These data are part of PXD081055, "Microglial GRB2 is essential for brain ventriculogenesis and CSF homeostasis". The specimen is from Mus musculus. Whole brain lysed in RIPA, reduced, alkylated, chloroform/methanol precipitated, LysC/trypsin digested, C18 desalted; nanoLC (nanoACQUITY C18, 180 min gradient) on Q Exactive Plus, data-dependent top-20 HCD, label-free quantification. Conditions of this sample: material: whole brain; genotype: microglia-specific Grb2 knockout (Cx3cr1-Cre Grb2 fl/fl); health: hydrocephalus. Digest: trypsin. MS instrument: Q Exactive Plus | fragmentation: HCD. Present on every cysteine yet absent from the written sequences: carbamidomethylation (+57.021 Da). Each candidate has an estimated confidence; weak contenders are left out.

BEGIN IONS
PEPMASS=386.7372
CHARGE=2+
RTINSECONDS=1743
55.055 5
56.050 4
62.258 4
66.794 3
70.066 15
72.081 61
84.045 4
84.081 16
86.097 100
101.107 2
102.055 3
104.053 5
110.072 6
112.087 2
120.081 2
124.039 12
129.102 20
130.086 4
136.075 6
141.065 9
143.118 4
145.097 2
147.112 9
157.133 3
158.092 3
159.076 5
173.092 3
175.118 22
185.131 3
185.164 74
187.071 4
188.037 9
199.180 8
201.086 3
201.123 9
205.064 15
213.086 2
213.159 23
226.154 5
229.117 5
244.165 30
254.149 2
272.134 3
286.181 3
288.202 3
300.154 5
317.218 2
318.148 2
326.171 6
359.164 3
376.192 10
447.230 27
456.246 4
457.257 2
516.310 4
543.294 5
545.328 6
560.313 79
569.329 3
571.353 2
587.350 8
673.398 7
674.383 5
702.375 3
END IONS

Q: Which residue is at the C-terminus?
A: R, that is, arginine.

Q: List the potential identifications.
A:
- VILASNR | 0.99

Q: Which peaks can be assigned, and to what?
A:
- y1 +R, 175.118
- y3 +SN, 376.192
- y4 +A, 447.230
- y5 +L, 560.313
- y6 +I, 673.398
- b2 +VI, 213.159
- y1-NH3, 158.092
- y2-NH3, 272.134
- y3-NH3, 359.164
- a2, 185.164
- int. AS-H2O, 141.065
- int. AS, 159.076
- imm(V), 72.081
- imm(L/I), 86.097
- imm(R-NH3), 112.087

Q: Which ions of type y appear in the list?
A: y1, y3, y4, y5 and y6.